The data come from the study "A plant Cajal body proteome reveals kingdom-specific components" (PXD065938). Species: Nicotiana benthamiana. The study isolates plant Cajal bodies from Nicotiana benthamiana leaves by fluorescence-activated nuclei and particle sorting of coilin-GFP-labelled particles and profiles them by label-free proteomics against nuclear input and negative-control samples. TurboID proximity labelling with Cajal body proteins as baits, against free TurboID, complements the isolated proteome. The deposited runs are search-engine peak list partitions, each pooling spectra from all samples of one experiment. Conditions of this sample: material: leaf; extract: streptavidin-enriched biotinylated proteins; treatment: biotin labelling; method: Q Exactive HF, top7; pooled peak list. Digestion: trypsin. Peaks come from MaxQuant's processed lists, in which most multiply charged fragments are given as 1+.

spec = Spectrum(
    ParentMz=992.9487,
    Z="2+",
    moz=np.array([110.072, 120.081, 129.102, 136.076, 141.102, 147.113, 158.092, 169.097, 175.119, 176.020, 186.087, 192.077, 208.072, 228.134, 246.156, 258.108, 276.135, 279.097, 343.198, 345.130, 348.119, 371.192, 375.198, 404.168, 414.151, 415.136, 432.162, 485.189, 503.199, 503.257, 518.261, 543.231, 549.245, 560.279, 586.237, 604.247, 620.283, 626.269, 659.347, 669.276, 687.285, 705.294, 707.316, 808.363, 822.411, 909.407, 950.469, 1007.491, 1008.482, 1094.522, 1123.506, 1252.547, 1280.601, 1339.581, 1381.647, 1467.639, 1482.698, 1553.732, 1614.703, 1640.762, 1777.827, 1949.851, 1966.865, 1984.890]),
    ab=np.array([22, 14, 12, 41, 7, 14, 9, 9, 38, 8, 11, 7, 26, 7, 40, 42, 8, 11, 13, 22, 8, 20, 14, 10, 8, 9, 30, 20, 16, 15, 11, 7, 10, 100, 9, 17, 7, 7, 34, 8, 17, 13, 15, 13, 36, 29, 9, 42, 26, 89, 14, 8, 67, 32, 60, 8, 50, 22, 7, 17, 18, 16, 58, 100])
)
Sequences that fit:
1. AADLFQSEDVTTSANQC(cam)K: near certain
Share of listed intensity explained: 27%
Backbone bonds with an ion: 13 of 17
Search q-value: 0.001
Observed mass: 1983.883 Da
Residues the ladder does not order: A1-D3, N15-C17
Labelled peaks:
  147.11 y1
  549.25 y4
  620.28 y5
  707.32 y6
  808.36 y7
  909.41 y8
  1008.48 y9
  1123.51 y10
  1252.55 y11
  1339.58 y12
  1467.64 y13
  1614.70 y14
  258.11 b3
  371.19 b4
  518.26 b5
  129.10 y1-18
  343.20 a4
  1984.89 prec
  120.08 immonium F